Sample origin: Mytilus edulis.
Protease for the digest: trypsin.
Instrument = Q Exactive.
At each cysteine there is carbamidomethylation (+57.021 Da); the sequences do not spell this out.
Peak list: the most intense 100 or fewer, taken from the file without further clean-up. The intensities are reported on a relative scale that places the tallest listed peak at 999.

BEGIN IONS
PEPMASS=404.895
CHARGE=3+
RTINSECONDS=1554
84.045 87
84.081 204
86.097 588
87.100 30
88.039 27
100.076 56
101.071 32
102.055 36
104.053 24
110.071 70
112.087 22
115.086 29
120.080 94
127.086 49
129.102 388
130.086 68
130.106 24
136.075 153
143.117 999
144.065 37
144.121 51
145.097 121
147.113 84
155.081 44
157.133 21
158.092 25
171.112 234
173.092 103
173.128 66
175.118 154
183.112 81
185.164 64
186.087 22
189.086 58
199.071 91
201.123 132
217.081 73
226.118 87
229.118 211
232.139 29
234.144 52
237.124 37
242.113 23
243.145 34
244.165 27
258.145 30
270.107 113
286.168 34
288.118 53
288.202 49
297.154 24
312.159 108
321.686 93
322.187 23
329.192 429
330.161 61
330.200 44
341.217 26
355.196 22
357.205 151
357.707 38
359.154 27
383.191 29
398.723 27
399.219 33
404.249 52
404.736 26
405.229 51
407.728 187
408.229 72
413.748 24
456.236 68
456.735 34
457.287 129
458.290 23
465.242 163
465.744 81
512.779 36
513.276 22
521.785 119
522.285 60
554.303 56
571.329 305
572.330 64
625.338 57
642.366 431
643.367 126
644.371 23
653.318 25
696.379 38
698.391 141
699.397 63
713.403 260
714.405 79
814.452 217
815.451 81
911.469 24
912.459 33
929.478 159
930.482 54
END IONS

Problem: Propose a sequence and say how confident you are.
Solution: AVLDTAANKPGR (confident)

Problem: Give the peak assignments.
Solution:
immonium K-NH3	84.08
immonium L/I	86.10
immonium L/I isotope	87.10
immonium D	88.04
immonium R-NH3	112.09
int PG-CO	127.09
a2+	143.12
a2+ isotope	144.12
int TA-CO	145.10
int PG	155.08
y1-NH3+	158.09
b2+	171.11
int TA	173.09
y1+	175.12
int AN	186.09
int DT-CO	189.09
int DT-H2O	199.07
int LD-CO	201.12
int DT	217.08
int LD	229.12
y2+	232.14
int NK	243.15
int DTA-H2O	270.11
y5++	286.17
int DTA	288.12
y6++	321.69
y6++ isotope	322.19
y3+	329.19
y7++	357.21
y7++ isotope	357.71
int DTAA	359.15
y8-H2O++	398.72
b4+	399.22
y8++	407.73
y8++ isotope	408.23
y9-H2O++	456.24
y9-H2O++ isotope	456.74
y4+	457.29
y4+ isotope	458.29
y9++	465.24
y9++ isotope	465.74
y10-H2O++	512.78
y10-H2O++ isotope	513.28
y10++	521.79
y10++ isotope	522.29
y5-NH3+	554.30
y5+	571.33
y5+ isotope	572.33
y6-NH3+	625.34
y6+	642.37
y6+ isotope	643.37
y6+ 2nd isotope	644.37
y7-NH3+	696.38
y7+	713.40
y7+ isotope	714.41
y8+	814.45
y8+ isotope	815.45
y9-H2O+	911.47
y9+	929.48
y9+ isotope	930.48